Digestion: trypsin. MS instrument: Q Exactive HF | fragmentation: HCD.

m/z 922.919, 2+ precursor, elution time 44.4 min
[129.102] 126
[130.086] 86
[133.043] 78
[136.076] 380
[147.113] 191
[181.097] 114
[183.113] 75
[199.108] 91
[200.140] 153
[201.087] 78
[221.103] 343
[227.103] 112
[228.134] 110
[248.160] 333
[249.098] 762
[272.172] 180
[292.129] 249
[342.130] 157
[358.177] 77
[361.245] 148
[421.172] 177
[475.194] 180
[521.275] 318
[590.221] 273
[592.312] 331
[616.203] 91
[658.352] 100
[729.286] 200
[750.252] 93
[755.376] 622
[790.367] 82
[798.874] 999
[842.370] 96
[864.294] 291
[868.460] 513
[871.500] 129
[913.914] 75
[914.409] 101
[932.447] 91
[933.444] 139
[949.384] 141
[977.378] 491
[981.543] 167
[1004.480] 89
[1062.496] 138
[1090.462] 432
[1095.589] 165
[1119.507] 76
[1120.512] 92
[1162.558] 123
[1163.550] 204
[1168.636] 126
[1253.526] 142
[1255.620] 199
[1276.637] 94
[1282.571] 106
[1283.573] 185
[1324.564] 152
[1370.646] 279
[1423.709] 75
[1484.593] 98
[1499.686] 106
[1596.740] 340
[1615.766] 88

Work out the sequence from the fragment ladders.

Precursor (2+) at m/z 922.919: neutral mass 1843.823 Da.

y series, reading in from the C-terminus, initial value water plus a proton (19.018):
y1 147.113: +128.095 = K
y2 248.160: +101.047 = T
y3 361.245: +113.085 = L/I
y4 521.275: +160.030 = C(+57.02)
y5 592.312: +71.037 = A
y6 755.376: +163.064 = Y
y7 868.460: +113.084 = L/I
y8 981.543: +113.083 = L/I
y9 1095.589: +114.046 = N
y10 1255.620: +160.031 = C(+57.02)
y11 1370.646: +115.026 = D
y12 1499.686: +129.040 = E
y13 1596.740: +97.054 = P
Remainder from the last y ion to MH+: 248.09 = a mass that would fit M(+15.99) + T

Series: b; read from: N-terminus; start: a proton (1.007):
b2 249.098: +248.091 = a mass that would fit M(+15.99) + T
b4 475.194: +226.096 = a mass that would fit E + P
b5 590.221: +115.027 = D
b6 750.252: +160.031 = C(+57.02)
b7 864.294: +114.042 = N
b8 977.378: +113.084 = L/I
b9 1090.462: +113.084 = L/I
b10 1253.526: +163.064 = Y
b11 1324.564: +71.038 = A
b12 1484.593: +160.029 = C(+57.02)
Beyond the last b ion, up to the whole peptide (MH+, less water): 342.23 = a gap that this step does not resolve

That gives [248.091 Da]PEDC(+57.02)NLLYAC(+57.02)LTK; these steps do not settle the rest. Any L could be I.

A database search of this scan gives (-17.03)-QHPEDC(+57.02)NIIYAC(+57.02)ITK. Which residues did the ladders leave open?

248.091: (-17.03)-QH, 248.091 by calculation
The peptide's calculated mass is 1843.823 Da.

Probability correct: 0.99
Explained peaks: 129.102 = y1-H2O | 130.086 = y1-NH3 | 133.043 = immonium C(cam) | 136.076 = immonium Y | 147.113 = y1 | 199.108 = internal PE-CO | 200.140 = internal NI-CO | 221.103 = a2 | 227.103 = internal PE | 228.134 = internal NI | 248.160 = y2 | 249.098 = b2 | 342.130 = internal PED | 361.245 = y3 | 475.194 = b4 | 521.275 = y4 | 590.221 = b5 | 592.312 = y5 | 616.203 = internal PEDC(+57.02)N | 729.286 = internal PEDC(+57.02)NI | 750.252 = b6 | 755.376 = y6 | 790.367 = y13-NH3^2 | 798.874 = y13^2 | 864.294 = b7 | 868.460 = y7 | 913.914 = precursor-H2O^2 | 914.409 = precursor-NH3^2 | 949.384 = a8 | 977.378 = b8 | 981.543 = y8 | 1090.462 = b9 | 1095.589 = y9 | 1253.526 = b10 | 1255.620 = y10 | 1324.564 = b11 | 1370.646 = y11 | 1484.593 = b12 | 1499.686 = y12 | 1596.740 = y13